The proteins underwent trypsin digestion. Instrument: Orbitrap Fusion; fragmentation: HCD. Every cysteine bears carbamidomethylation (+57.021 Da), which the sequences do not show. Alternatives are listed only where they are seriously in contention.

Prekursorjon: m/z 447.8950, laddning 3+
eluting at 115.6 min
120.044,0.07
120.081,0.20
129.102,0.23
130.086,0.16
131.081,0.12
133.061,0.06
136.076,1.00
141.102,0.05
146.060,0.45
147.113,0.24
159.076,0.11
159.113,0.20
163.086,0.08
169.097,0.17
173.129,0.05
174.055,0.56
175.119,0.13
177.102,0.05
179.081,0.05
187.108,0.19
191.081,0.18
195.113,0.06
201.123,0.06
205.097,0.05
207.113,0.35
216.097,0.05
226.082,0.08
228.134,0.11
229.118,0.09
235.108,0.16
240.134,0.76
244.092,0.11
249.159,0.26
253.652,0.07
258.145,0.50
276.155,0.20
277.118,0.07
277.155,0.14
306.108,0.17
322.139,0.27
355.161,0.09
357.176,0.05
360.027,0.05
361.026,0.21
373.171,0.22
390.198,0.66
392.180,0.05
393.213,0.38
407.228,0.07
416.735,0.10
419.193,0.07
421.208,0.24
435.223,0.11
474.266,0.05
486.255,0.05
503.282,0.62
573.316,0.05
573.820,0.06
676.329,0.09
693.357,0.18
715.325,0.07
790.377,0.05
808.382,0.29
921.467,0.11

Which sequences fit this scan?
{"VSAYIDW(kyn)INEK": "90%"}

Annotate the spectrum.
| m/z | ion |
|---|---|
| 129.102 | y1-H2O |
| 130.086 | y1-NH3 |
| 131.081 | internal SA-CO |
| 136.076 | imm. Y |
| 147.113 | y1 |
| 159.076 | internal SA |
| 159.113 | a2 |
| 169.097 | b2-H2O |
| 187.108 | b2 |
| 201.123 | internal ID-CO |
| 207.113 | internal AY-CO |
| 216.097 | internal NE-CO |
| 226.082 | internal NE-H2O |
| 228.134 | internal IN |
| 229.118 | internal ID |
| 235.108 | internal AY |
| 240.134 | b3-H2O |
| 244.092 | internal NE |
| 249.159 | internal YI-CO |
| 258.145 | b3 |
| 276.155 | y2 |
| 277.155 | internal YI |
| 306.108 | internal DW(kyn) |
| 322.139 | internal SAY |
| 357.176 | internal INE |
| 373.171 | y3-NH3 |
| 390.198 | y3 |
| 392.180 | internal YID |
| 393.213 | a4 |
| 419.193 | internal IDW(kyn) |
| 421.208 | b4 |
| 435.223 | internal SAYI |
| 486.255 | y4-NH3 |
| 503.282 | y4 |
| 676.329 | y5-NH3 |
| 693.357 | y5 |
| 790.377 | y6-H2O |
| 808.382 | y6 |
| 921.467 | y7 |

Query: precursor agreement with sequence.
Calculated m/z: 447.8944; error: +1.4 ppm.